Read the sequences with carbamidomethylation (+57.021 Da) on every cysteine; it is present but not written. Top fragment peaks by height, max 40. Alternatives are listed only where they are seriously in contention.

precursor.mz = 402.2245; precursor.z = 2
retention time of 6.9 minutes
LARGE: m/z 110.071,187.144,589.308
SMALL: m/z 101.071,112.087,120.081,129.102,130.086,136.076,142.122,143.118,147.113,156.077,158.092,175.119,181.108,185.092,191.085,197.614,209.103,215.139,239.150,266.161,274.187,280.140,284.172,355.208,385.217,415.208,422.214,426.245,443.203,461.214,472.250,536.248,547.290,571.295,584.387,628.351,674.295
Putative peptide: TIYAAHK
Est. probability: 98%
Other contenders: none close
Chemical formula: C37H58N10O10; Explained intensity: 70%; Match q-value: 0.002; Organism: Homo sapiens; Stretches of unproven order: T1-I2
What each peak is: 147.113 -> y1+; 284.172 -> y2+; 355.208 -> y3+; 426.245 -> y4+; 589.308 -> y5+; 215.139 -> b2+; 129.102 -> y1-H2O+; 130.086 -> y1-NH3+; 266.161 -> y2-H2O+; 187.144 -> a2+; 181.108 -> int(AH-CO); 209.103 -> int(AH); 280.140 -> int(AAH); 443.203 -> int(YAAH); 110.071 -> immonium H; 136.076 -> immonium Y

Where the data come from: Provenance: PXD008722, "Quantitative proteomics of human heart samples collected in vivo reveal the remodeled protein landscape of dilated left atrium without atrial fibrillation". The sample was sourced from Homo sapiens. The proteins were cleaved with trypsin. Instrument used: Q Exactive. Fragmentation used: HCD.